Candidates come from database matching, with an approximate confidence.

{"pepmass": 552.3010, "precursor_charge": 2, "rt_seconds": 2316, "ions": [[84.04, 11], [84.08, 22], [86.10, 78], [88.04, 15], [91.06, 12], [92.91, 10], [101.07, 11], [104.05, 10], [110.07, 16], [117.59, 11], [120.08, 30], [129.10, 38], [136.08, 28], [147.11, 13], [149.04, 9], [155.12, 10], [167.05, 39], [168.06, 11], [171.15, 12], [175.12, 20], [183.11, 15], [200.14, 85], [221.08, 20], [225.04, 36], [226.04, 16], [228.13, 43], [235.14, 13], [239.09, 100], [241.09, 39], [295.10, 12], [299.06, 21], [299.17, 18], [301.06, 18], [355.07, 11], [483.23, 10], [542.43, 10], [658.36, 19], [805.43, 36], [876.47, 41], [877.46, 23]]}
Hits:
1) NLAFQQNIR (99%)
Calculated mass: 1102.5883 Da | Error: -0.8 ppm | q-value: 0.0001 | Protein match: DUF5615 domain-containing protein (NITMOv2_1416, A0A0K2GA65) | Protein positions: 55-63 | Organism: Nitrospira moscoviensis | Measured neutral mass: 1102.587 Da
Ions assigned:
84.04 Imm-Q-NH3
86.10 Imm-L/I
101.07 Imm-Q
120.08 Imm-F
175.12 y1
200.14 a2
228.13 b2
299.17 b3
658.36 y5
805.43 y6
876.47 y7

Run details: The biological material was derived from Nitrospira moscoviensis. Sample conditions: run type: fraction series; strain: M-1; genome: NZ_CP011801.1; material: cells; medium: NOB mineral salts medium with nitrite; setting: membrane bioreactor, steady state; extract: soluble protein fraction, high pH reversed-phase fractionated; fraction: high pH fraction 4. Protease for the digest: trypsin. The peptides were measured on Q Exactive.